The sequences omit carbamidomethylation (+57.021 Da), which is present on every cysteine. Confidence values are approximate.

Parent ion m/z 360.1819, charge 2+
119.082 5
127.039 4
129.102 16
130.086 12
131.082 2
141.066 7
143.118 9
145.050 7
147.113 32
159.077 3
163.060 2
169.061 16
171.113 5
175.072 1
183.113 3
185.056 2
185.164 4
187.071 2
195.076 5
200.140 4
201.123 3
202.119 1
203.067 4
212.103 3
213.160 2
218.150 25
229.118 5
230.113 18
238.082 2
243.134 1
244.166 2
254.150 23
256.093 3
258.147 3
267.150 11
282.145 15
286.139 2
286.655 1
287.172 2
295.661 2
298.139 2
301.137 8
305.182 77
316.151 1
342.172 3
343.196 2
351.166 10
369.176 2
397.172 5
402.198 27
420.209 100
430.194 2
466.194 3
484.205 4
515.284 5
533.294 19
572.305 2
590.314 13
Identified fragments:
420.209: y4
305.182: y3
147.113: y1
402.198: y4-H2O
218.150: y2
533.294: y5
129.102: y1-H2O
169.061: b2-H2O
282.145: b3-H2O
590.314: y6
130.086: y1-NH3
267.150: y5^2+
143.118: GL-CO internal
397.172: b4-H2O
229.118: LD internal
515.284: y5-H2O
171.113: GL internal
203.067: DS internal
484.205: b5-H2O
200.140: y2-H2O
258.147: y5-H2O^2+
201.123: y2-NH3
159.077: a2
187.071: b2
295.661: y6^2+
572.305: y6-H2O
185.056: DS-H2O internal
287.172: y3-H2O
298.139: LDS-H2O internal
286.139: GLD internal
316.151: LDS internal
175.072: DS-CO internal
286.655: y6-H2O^2+
Putative peptide: EGLDSAK
Posterior probability: 99%
Modifications: none | Elemental formula: C29H50N8O13 | Mass error: -0.7 ppm | Organism: Homo sapiens

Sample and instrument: The sample derives from Homo sapiens. Protein cleavage by trypsin. Fragmentation technique: HCD.